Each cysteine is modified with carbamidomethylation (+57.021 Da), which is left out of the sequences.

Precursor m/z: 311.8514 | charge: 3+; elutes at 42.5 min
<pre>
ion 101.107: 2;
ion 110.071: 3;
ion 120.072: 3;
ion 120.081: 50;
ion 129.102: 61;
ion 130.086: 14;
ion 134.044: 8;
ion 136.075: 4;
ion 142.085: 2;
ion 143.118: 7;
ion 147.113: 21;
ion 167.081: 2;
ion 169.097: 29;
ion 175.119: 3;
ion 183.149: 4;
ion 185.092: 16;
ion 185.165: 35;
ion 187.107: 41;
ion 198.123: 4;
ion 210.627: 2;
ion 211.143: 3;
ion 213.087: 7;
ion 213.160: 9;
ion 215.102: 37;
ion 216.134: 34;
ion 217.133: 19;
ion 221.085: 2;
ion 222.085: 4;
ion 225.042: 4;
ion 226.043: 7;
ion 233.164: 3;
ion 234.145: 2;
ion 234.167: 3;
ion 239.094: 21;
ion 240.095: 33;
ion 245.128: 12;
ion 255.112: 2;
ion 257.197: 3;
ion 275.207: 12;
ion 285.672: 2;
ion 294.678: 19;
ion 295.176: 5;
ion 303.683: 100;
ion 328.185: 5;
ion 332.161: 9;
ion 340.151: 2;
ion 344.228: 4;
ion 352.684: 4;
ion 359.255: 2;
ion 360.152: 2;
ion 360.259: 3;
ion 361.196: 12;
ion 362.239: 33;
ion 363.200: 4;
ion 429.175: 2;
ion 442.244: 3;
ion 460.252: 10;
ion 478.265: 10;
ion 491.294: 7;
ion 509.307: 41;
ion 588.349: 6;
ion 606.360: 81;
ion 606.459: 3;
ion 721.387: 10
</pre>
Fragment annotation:
147.113	y1 +K
275.207	y2 +K
362.239	y3 +S
509.307	y4 +F
606.360	y5 +P
303.683	y5²⁺
721.387	y6 +D
361.196	y6²⁺
213.160	b2 +IV
328.185	b3 +D
129.102	y1-H2O
130.086	y1-NH3
257.197	y2-H2O
344.228	y3-H2O
491.294	y4-H2O
588.349	y5-H2O
294.678	y5-H2O²⁺
352.684	y6-NH3²⁺
185.165	a2
185.092	int. DP-CO
187.107	int. VD-CO
198.123	int. SK-H2O
213.087	int. DP
215.102	int. VD
216.134	int. SK
217.133	int. PF-CO
245.128	int. PF
332.161	int. PFS
360.152	int. DPF
363.200	int. FSK
460.252	int. PFSK
101.107	imm. K
120.081	imm. F
Rank 1: IVDPFSKK
Confidence in the match: 0.99
Modifications: none
Calculated mass: 932.5331 Da
Intensity explained: 80%
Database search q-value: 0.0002
Measured neutral mass: 932.532 Da

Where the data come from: Origin (species): Marchantia polymorpha. Sample conditions: run type: fraction series; material: thallus with rhizoids; pooled conditions: Tak-1, Tak-2, Mpfer-1, Mpmri-1; extract: strong cation exchange fractionation; fraction: SCX fraction 8. Enzyme used for proteolysis: trypsin. Run on Q Exactive Plus, fragmented with HCD.